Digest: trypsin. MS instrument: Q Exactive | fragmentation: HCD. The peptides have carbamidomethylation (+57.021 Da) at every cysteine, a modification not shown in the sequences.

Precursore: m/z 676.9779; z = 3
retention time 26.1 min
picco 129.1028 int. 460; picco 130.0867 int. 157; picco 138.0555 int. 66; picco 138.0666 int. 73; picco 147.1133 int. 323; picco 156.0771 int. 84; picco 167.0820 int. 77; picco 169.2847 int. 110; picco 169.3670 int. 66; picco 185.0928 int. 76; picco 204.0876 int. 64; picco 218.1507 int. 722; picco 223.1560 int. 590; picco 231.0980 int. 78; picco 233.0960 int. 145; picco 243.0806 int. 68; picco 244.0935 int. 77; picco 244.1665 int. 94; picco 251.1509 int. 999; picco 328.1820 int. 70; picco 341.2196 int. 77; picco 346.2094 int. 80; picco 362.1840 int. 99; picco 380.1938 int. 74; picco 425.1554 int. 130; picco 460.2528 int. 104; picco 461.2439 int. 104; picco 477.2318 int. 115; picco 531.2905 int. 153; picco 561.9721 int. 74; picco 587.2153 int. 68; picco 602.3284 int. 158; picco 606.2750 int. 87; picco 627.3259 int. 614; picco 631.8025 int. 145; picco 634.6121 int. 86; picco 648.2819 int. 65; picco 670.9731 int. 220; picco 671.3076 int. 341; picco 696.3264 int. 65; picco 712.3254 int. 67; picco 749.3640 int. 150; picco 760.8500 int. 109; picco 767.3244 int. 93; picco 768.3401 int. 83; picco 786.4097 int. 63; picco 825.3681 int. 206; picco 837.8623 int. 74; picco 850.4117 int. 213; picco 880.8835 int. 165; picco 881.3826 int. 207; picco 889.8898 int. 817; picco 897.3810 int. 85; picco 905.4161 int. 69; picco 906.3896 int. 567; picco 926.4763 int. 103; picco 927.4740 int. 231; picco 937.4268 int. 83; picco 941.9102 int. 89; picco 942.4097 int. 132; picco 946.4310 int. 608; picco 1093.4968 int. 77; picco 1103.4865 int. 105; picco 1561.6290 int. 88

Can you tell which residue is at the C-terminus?
K, lysine.

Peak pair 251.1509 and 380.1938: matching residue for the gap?
Gap: 129.0429 | Match: glutamate (E) | Residue mass: 129.0426

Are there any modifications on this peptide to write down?
No, nothing to report.

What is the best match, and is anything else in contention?
* HLEEEEERNEKEGSDAK (99%)

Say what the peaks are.
251.1509 b2; 889.8898 y15++; 218.1507 y2; 946.4310 y16++; 223.1560 a2; 906.3896 b15++; 129.1028 y1-H2O; 671.3076 prec-NH3+++; 147.1133 y1; 670.9731 prec-H2O+++; 881.3826 y15-NH3++; 825.3681 y14++; 880.8835 y15-H2O++; 130.0867 y1-NH3; 631.8025 y11++; 942.4097 b16++ 13C; 477.2318 y5; 760.8500 y13++; 362.1840 b3-H2O; 767.3244 b6; 941.9102 b16++; 606.2750 y6; 897.3810 b15-H2O++; 768.3401 b12-NH3++; 937.4268 y16-H2O++; 244.0935 internal NE; 380.1938 b3; 712.3254 b11++; 648.2819 b10++; 696.3264 y12++